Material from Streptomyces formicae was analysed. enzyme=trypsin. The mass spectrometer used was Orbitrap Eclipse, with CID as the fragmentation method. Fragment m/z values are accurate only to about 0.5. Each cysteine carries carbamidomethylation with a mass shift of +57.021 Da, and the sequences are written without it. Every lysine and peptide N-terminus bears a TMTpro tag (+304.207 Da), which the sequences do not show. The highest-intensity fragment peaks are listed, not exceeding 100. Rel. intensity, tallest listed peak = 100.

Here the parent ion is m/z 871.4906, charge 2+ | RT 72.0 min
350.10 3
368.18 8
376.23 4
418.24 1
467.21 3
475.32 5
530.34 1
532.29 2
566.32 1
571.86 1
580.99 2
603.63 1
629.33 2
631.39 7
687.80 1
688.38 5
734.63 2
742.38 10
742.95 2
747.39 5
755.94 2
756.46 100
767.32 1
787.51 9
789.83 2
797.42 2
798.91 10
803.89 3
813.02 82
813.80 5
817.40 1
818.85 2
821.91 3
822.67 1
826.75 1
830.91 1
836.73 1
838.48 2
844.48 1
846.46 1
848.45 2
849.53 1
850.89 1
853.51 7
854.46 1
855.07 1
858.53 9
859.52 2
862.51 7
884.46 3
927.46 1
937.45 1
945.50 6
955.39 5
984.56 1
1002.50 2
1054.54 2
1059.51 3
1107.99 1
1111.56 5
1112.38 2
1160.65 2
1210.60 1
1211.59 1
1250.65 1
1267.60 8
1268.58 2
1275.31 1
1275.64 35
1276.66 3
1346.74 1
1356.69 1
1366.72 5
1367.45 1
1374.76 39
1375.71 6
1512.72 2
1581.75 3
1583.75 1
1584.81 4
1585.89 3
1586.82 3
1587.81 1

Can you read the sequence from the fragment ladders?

From precursor m/z 871.4906 and charge 2+, the neutral mass comes to 1740.967 Da.

Beginning at water plus a proton (19.018), read the y ions from the C-terminus:
y ion 368.18: +349.16 = maybe W + Y; order not shown
y ion 467.21: +99.03 = V
y ion 797.42: +330.21 = an unassigned stretch
y ion 884.46: +87.04 = S
y ion 955.39: +70.93 = A
y ion 1111.56: +156.17 = maybe R, or G + V; order not shown
y ion 1267.60: +156.04 = maybe R, or G + V; order not shown
y ion 1366.72: +99.12 = V
Interval from the last y ion to the full peptide (MH+): 375.25 = A with the terminal +304.21

b series (read from the N-terminus; start 1.007, a proton):
b1 376.23: +375.22 = A with the terminal +304.21
b2 475.32: +99.09 = V
b3 532.29: +56.97 = G
b4 631.39: +99.10 = V
b5 688.38: +56.99 = G
b6 787.51: +99.13 = V
b7 858.53: +71.02 = A
b8 945.50: +86.97 = S
b9 1002.50: +57.00 = G
b10 1059.51: +57.01 = G
b11 1160.65: +101.14 = T
b12 1275.64: +114.99 = D
b13 1374.76: +99.12 = V
Difference between MH+ less water and the last b ion: 349.20 = maybe W + Y; order not shown

Partial sequence: AVGVGVASGGTDV[gap 349.16].

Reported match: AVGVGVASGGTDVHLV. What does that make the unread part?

349.16: HLV, 349.211 by calculation
Whole peptide: calculated 1740.969 Da, measured 1740.967.

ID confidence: secure, 99%
Labelled peaks:
  350.10 y3-H2O
  368.18 y3
  376.23 b1
  467.21 y4
  475.32 b2
  532.29 b3
  631.39 b4
  688.38 b5
  756.46 b14^2+
  787.51 b6
  797.42 y8
  813.02 b15^2+
  858.53 b7
  859.52 b7 isotope
  862.51 precursor-H2O^2+
  884.46 y9
  945.50 b8
  955.39 y10
  1002.50 b9
  1059.51 b10
  1111.56 y12
  1112.38 y12 isotope
  1160.65 b11
  1267.60 y14
  1268.58 y14 isotope
  1275.64 b12
  1276.66 b12 isotope
  1366.72 y15
  1374.76 b13
  1375.71 b13 isotope